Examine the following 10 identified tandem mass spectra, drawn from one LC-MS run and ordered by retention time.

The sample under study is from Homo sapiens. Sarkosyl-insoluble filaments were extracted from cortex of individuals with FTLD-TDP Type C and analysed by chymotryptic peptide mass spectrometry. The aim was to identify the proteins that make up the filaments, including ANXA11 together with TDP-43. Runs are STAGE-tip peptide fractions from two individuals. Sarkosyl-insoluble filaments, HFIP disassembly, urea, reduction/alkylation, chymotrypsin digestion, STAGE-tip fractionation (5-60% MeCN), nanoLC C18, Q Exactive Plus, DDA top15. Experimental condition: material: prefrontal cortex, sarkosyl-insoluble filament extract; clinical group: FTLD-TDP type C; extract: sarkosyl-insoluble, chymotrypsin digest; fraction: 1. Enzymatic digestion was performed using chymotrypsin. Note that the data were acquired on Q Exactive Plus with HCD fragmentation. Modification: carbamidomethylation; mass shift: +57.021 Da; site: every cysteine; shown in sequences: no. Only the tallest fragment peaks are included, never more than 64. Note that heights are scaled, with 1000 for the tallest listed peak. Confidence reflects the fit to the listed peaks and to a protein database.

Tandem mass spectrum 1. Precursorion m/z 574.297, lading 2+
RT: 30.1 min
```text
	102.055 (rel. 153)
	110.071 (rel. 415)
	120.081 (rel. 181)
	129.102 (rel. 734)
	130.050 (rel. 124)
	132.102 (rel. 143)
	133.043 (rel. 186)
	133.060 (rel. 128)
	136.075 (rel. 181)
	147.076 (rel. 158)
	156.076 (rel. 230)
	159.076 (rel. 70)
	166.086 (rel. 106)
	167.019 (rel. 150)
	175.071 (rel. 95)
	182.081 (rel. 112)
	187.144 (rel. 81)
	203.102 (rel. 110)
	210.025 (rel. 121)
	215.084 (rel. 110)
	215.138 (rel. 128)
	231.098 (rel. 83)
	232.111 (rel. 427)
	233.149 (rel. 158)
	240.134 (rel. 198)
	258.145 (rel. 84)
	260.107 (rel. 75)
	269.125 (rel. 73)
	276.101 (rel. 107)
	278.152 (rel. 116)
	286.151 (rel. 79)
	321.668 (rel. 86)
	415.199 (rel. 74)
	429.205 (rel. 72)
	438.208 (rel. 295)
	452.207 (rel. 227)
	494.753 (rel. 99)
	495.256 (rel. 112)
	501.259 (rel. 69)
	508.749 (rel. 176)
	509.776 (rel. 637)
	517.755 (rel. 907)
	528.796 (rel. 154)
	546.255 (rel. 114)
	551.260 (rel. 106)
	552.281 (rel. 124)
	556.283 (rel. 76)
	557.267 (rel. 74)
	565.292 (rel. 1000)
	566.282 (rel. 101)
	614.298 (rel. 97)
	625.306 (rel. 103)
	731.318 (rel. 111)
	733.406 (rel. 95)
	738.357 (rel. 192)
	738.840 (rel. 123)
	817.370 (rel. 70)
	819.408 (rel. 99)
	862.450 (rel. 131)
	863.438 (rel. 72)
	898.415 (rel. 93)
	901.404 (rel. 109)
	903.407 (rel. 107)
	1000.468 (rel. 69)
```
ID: GTVAHQDGHLL (very strong, 99%)
Calculated mass: 1146.5782 Da | Measured neutral mass: 1146.579 Da
Ions assigned: y1 = 132.102 | y7 = 819.408 | b2 = 159.076 | b3 = 258.145 | b9 = 903.407 | b9²⁺ = 452.207 | b10²⁺ = 508.749 | b3-H2O = 240.134 | parent-H2O²⁺ = 565.292 | imm(H) = 110.071

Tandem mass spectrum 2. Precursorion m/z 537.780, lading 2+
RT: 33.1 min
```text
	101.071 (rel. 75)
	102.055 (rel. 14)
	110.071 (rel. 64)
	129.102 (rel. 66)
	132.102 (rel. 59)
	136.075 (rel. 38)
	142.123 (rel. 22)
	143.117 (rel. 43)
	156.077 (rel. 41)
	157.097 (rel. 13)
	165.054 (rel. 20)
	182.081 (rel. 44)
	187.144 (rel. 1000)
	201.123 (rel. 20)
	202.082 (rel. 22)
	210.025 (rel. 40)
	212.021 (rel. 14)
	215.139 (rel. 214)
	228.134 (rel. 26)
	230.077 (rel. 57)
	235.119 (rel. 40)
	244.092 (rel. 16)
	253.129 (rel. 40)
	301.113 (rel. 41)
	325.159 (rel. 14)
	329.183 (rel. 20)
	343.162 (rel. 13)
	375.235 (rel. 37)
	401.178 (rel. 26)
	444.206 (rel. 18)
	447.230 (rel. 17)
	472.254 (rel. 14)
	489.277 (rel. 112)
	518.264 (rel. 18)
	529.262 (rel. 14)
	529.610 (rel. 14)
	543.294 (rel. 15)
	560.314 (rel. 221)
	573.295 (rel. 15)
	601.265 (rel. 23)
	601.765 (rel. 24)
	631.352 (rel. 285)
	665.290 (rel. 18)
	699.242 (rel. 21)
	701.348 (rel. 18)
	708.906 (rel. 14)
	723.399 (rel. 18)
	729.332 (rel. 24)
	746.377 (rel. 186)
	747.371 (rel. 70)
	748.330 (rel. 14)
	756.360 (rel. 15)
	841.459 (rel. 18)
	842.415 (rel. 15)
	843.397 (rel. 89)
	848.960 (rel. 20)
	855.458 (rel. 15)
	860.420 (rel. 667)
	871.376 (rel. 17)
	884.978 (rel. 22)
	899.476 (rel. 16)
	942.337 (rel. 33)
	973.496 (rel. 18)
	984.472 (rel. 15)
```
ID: TLNDAANSRL (very strong, 99%)
Calculated mass: 1073.5465 Da | Measured neutral mass: 1073.545 Da
Ions assigned: y1 = 132.102 | y3 = 375.235 | y4 = 489.277 | y5 = 560.314 | y6 = 631.352 | y7 = 746.377 | y8 = 860.420 | y9 = 973.496 | b2 = 215.139 | b3 = 329.183 | b4 = 444.206 | y4-NH3 = 472.254 | y8-H2O = 842.415 | y8-NH3 = 843.397 | a2 = 187.144 | parent-NH3²⁺ = 529.262 | NS internal = 202.082 | LN internal = 228.134 | ND internal = 230.077 | NDA internal = 301.113 | LND internal = 343.162

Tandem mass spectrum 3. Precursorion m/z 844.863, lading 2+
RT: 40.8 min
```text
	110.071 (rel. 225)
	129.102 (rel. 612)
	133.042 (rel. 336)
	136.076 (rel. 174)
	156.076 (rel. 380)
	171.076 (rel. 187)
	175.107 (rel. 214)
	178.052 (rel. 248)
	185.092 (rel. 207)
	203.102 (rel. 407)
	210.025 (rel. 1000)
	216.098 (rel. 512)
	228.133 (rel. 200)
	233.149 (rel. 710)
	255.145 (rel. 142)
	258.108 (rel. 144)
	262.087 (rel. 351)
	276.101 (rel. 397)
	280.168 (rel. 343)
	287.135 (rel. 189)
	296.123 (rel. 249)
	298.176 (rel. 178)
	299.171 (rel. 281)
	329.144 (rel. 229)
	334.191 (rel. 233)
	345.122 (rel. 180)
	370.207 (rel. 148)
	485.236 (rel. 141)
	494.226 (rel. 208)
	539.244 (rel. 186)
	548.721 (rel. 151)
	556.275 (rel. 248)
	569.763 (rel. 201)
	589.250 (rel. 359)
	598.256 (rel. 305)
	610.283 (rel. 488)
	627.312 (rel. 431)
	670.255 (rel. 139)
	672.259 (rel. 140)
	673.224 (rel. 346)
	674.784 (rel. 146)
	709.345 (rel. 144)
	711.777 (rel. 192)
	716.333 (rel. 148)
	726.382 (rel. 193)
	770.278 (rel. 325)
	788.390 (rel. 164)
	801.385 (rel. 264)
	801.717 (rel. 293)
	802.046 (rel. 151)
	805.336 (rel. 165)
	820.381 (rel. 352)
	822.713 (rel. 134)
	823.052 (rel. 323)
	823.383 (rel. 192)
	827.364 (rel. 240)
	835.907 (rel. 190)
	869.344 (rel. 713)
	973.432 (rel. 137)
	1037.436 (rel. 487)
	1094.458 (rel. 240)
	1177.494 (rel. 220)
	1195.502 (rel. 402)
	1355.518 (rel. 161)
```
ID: VPHDGTM(ox)DPAGTCTTL (strong, 90%)
Calculated mass: 1687.7182 Da | Measured neutral mass: 1687.711 Da
Ions assigned: y2 = 233.149 | y4 = 494.226 | y8 = 820.381 | b3 = 334.191 | b8 = 869.344 | b10 = 1037.436 | b11 = 1094.458 | b12 = 1195.502 | b12²⁺ = 598.256 | b13 = 1355.518 | b10-CH4SO = 973.432 | b12-H2O = 1177.494 | b12-H2O²⁺ = 589.250 | imm(H) = 110.071 | imm(C(cam)) = 133.042

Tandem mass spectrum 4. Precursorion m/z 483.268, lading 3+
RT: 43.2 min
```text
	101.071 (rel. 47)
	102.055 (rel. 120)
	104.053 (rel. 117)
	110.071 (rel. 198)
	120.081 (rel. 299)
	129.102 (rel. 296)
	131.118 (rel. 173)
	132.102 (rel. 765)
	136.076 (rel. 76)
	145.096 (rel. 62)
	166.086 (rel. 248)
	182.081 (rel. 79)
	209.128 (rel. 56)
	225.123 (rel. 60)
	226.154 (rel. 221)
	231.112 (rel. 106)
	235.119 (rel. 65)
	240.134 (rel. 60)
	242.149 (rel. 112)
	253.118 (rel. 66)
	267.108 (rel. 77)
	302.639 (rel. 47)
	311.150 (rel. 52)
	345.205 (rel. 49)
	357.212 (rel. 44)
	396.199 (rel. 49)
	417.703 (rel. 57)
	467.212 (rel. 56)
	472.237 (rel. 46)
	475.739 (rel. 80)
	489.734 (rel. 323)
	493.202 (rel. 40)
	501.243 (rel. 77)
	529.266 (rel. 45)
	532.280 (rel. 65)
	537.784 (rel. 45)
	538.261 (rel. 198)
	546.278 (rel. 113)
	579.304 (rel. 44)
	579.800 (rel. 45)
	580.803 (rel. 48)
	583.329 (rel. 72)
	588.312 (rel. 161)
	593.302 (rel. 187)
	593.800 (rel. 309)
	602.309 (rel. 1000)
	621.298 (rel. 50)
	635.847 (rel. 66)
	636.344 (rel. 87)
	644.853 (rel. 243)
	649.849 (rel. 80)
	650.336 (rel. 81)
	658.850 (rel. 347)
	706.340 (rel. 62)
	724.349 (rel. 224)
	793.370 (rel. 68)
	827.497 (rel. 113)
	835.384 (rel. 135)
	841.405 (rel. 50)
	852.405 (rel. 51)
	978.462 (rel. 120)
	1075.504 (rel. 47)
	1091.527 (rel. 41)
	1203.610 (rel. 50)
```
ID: KPHEEPLRSEIL (strong, 90%)
Calculated mass: 1446.7831 Da | Measured neutral mass: 1446.782 Da
Ions assigned: y1 = 132.102 | y7 = 827.497 | b2 = 226.154 | b5 = 621.298 | b5²⁺ = 311.150 | b9²⁺ = 537.784 | b10 = 1203.610 | b10²⁺ = 602.309 | b11²⁺ = 658.850 | y6-NH3²⁺ = 357.212 | b2-NH3 = 209.128 | b3-H2O = 345.205 | b5-NH3²⁺ = 302.639 | b10-H2O²⁺ = 593.302 | b10-NH3²⁺ = 593.800 | b11-H2O²⁺ = 649.849 | b11-NH3²⁺ = 650.336 | PH internal = 235.119 | HE internal = 267.108 | PHEE internal = 493.202 | imm(E) = 102.055 | imm(H) = 110.071

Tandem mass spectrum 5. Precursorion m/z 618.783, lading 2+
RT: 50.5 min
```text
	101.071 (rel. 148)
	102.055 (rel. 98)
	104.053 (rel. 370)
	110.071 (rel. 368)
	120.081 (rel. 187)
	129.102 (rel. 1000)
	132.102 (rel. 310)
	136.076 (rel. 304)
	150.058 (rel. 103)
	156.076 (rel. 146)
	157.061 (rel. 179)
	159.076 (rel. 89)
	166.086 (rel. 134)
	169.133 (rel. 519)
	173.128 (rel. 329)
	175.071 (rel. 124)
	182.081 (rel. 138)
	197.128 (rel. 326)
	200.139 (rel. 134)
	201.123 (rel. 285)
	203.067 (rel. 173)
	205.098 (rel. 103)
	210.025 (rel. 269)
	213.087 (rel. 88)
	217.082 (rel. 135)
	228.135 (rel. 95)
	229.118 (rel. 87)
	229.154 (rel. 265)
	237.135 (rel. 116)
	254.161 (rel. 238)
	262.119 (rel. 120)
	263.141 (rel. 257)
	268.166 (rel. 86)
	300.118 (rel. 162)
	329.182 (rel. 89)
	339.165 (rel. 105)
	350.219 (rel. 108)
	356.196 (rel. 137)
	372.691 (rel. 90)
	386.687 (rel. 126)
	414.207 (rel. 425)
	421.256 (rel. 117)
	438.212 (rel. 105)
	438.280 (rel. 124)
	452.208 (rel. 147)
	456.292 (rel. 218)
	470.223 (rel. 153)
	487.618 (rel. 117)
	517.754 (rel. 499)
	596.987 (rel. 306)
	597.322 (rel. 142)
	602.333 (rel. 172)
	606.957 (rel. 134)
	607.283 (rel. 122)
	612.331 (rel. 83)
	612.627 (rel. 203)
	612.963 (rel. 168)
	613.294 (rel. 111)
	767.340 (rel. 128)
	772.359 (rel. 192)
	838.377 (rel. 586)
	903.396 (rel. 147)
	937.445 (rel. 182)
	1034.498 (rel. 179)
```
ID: SDPVAKESCML (very strong, 99%)
Calculated mass: 1235.5526 Da | Measured neutral mass: 1235.551 Da
Ions assigned: y1 = 132.102 | y2 = 263.141 | y6 = 767.340 | y7 = 838.377 | y8 = 937.445 | y9 = 1034.498 | y9²⁺ = 517.754 | b2 = 203.067 | b3 = 300.118 | b5 = 470.223 | a2 = 175.071 | PVA internal = 268.166 | AKE internal = 329.182 | PVAKES internal = 612.331 | imm(E) = 102.055 | imm(M) = 104.053

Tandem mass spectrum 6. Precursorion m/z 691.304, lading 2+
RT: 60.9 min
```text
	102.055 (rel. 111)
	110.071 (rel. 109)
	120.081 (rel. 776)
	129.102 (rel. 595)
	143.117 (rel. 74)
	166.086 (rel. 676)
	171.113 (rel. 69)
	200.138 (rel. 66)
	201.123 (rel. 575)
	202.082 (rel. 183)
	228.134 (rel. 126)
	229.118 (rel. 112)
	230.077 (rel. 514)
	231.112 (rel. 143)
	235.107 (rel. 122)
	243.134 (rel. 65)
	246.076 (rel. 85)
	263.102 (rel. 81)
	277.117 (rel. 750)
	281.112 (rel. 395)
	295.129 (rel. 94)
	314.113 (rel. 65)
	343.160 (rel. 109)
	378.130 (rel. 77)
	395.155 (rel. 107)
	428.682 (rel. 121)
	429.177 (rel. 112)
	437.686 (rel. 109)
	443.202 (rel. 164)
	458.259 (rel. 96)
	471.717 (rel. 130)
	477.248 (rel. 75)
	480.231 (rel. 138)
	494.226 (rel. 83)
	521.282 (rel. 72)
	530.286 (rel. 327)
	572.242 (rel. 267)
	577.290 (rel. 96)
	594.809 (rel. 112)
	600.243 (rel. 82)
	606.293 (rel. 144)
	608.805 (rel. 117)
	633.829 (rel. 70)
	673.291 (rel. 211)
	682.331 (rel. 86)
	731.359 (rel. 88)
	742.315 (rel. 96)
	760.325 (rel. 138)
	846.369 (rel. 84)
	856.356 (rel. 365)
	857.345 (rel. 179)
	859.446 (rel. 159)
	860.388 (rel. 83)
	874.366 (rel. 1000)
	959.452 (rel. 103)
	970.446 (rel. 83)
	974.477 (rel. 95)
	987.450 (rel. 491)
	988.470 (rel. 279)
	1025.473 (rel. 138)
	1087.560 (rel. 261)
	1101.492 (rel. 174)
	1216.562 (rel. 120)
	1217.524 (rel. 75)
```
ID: TGFHETSNINDF (very strong, 99%)
Calculated mass: 1380.5946 Da | Measured neutral mass: 1380.593 Da
Ions assigned: y1 = 166.086 | y2 = 281.112 | y3 = 395.155 | b4 = 443.202 | b5 = 572.242 | b6 = 673.291 | b7 = 760.325 | b8 = 874.366 | b8²⁺ = 437.686 | b9 = 987.450 | b9²⁺ = 494.226 | b10 = 1101.492 | y2-H2O = 263.102 | y3-NH3 = 378.130 | b7-H2O = 742.315 | b8-H2O = 856.356 | b8-NH3 = 857.345 | b8-H2O²⁺ = 428.682 | b8-NH3²⁺ = 429.177 | b11-NH3²⁺ = 600.243 | a8 = 846.369 | a9 = 959.452 | NI-CO internal = 200.138 | SN internal = 202.082 | NI internal = 228.134 | ND internal = 230.077 | IND internal = 343.160 | imm(E) = 102.055 | imm(H) = 110.071 | imm(F) = 120.081

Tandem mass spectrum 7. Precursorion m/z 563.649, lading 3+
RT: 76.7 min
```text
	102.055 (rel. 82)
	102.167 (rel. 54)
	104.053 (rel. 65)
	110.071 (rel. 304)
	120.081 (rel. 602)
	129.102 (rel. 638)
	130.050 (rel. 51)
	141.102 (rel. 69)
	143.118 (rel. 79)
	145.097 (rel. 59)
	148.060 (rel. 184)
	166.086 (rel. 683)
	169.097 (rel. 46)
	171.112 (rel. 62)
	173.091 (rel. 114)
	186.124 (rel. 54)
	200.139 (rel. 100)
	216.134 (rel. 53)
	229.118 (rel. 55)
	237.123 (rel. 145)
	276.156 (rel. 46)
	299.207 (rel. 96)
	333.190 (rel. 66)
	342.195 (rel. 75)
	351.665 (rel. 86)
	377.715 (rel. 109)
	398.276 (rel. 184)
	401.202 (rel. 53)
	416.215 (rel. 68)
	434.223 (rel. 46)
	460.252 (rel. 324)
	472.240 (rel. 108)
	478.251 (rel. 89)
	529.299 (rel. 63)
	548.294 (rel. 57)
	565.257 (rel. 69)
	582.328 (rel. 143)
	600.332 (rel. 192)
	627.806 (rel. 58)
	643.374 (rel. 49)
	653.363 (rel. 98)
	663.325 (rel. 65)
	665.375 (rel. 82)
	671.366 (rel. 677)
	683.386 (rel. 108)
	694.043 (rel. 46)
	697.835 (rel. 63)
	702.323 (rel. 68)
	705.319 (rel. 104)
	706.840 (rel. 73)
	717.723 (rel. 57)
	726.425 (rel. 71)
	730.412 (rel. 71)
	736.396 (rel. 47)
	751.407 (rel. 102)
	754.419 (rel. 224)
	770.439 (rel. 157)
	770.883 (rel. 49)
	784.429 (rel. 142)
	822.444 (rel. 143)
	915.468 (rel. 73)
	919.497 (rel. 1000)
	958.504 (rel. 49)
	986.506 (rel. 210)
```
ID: AKTDLAAVPASRGITAF (very strong, 99%)
Calculated mass: 1687.9257 Da | Measured neutral mass: 1687.925 Da
Ions assigned: y1 = 166.086 | y2 = 237.123 | y7 = 751.407 | y8 = 822.444 | y9 = 919.497 | y9²⁺ = 460.252 | b2 = 200.139 | b4 = 416.215 | b5 = 529.299 | b6 = 600.332 | b7 = 671.366 | b8 = 770.439 | y15-H2O²⁺ = 736.396 | b6-H2O = 582.328 | b7-H2O = 653.363 | a7 = 643.374 | PA-CO internal = 141.102 | AV-CO internal = 143.118 | TA-CO internal = 145.097 | PA internal = 169.097 | AV internal = 171.112 | TA internal = 173.091 | DL internal = 229.118 | TDLA internal = 401.202 | imm(F) = 120.081
Likely also present: SNRVVDLMAHMASKE, 3+, precursor 563.28. Ions: y1 = 148.060 | y2 = 276.156 | y4 = 434.223 | y6 = 702.323 | b7 = 784.429 | b8 = 915.468 | b9 = 986.506

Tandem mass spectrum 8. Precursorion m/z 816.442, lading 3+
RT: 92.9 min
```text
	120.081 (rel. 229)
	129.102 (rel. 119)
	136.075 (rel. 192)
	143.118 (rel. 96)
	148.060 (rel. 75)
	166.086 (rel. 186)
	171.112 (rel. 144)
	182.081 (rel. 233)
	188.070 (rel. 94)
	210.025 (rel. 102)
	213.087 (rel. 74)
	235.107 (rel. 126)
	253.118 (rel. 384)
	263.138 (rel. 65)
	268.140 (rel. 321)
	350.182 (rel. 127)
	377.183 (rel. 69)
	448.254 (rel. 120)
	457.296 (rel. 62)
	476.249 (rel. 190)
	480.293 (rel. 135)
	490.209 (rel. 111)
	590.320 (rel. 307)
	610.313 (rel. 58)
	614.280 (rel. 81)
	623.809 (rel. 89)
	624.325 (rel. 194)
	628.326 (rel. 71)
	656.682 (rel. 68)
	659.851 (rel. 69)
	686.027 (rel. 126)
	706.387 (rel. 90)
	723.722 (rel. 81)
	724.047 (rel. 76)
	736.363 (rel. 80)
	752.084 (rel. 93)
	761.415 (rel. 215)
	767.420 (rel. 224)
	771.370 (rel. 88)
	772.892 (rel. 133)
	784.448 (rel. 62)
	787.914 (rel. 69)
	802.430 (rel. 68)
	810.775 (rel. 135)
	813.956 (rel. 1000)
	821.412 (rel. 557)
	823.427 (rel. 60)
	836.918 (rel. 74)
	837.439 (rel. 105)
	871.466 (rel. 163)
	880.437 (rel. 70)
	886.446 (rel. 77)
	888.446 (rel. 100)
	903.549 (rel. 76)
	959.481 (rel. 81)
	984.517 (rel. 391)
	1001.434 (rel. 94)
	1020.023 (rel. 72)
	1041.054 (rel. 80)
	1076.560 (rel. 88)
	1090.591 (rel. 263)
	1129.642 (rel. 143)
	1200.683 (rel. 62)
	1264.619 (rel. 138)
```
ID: (pyro)-QRVIPEDGAAARAPEQVQRLIF (very strong, 99%)
Calculated mass: 2446.3081 Da | Measured neutral mass: 2446.304 Da
Ions assigned: y1 = 166.086 | y7 = 903.549 | y9 = 1129.642 | y10 = 1200.683 | y15²⁺ = 813.956 | y16²⁺ = 871.466 | y18²⁺ = 984.517 | y19²⁺ = 1041.054 | y20²⁺ = 1090.591 | b2 = 268.140 | b4 = 480.293 | b6 = 706.387 | b7 = 821.412 | b12²⁺ = 624.325 | b13²⁺ = 659.851 | b15²⁺ = 772.892 | b16²⁺ = 836.918 | b17²⁺ = 886.446 | b3-NH3 = 350.182 | b19-NH3²⁺ = 1020.023 | b20-NH3²⁺ = 1076.560 | parent-NH3³⁺ = 810.775 | imm(F) = 120.081

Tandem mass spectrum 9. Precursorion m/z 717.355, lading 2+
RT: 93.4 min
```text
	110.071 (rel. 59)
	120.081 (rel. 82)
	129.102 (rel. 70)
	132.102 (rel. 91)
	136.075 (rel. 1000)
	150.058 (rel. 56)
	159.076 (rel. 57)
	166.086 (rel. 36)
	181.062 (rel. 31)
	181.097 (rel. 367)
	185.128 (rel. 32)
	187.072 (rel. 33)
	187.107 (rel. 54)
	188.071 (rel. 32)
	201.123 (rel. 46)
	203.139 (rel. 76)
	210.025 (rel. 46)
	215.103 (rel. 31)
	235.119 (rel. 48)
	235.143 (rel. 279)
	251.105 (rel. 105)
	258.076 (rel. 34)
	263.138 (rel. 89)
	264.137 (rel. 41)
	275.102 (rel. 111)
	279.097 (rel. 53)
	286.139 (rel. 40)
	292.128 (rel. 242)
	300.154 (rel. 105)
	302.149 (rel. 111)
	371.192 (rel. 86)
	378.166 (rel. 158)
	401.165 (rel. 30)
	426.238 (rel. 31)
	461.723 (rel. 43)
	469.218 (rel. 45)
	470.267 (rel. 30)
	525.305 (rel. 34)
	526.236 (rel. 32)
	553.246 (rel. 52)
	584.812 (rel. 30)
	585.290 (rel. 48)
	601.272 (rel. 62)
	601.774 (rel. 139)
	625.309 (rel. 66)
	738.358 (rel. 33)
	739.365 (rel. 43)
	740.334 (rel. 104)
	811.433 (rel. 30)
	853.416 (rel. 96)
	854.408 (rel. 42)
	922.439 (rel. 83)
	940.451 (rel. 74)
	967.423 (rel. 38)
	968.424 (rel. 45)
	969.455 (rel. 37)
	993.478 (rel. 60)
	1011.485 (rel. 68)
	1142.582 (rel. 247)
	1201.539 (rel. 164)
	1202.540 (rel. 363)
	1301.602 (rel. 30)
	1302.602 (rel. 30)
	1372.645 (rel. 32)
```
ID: YQPSFHGVDLSAL (strong, 90%)
Calculated mass: 1432.6987 Da | Measured neutral mass: 1432.695 Da
Ions assigned: y1 = 132.102 | y2 = 203.139 | y8 = 811.433 | y11 = 1142.582 | b2 = 292.128 | b12 = 1302.602 | y2-H2O = 185.128 | b2-NH3 = 275.102 | PSFH internal = 469.218 | PSFHG internal = 526.236 | PSFHGV internal = 625.309 | imm(H) = 110.071 | imm(F) = 120.081 | imm(Y) = 136.075
Likely also present: VYDVGELAVPHNDEWTRF, 3+, precursor 716.34. Ions: y1 = 166.086 | b2 = 263.138 | b3 = 378.166 | y5 = 738.358 | y7 = 967.423 | y9 = 1201.539

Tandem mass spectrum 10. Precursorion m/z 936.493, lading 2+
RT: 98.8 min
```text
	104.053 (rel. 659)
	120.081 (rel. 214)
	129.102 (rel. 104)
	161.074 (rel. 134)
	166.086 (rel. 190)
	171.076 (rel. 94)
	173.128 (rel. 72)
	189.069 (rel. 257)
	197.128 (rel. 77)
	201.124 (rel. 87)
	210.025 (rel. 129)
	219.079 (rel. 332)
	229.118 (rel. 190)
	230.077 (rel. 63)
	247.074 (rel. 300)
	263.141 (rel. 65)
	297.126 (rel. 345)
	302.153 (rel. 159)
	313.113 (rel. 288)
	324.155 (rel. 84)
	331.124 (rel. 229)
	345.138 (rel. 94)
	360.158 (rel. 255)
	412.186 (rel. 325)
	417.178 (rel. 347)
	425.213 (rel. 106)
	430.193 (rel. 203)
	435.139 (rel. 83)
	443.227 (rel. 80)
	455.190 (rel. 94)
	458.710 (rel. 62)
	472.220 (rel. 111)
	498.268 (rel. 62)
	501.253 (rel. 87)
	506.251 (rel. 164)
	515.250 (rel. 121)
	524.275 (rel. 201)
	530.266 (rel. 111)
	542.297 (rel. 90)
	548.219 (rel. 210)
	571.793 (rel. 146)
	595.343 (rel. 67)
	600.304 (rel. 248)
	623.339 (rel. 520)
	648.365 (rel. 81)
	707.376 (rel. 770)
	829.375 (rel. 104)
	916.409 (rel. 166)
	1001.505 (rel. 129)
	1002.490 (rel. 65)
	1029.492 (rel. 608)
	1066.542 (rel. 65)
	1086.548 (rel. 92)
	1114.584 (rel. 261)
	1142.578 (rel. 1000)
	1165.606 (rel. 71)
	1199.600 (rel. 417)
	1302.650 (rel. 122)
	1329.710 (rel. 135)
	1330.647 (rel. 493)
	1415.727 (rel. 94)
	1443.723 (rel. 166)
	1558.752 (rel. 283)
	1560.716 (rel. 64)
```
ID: DNTVLPPETVVPPFTVF (strong, 90%)
Calculated mass: 1870.9717 Da | Measured neutral mass: 1870.971 Da
Ions assigned: y1 = 166.086 | y6 = 707.376 | y12 = 1329.710 | b2 = 230.077 | b3 = 331.124 | b4 = 430.193 | b10 = 1066.542 | b11 = 1165.606 | b3-H2O = 313.113 | b4-H2O = 412.186 | imm(F) = 120.081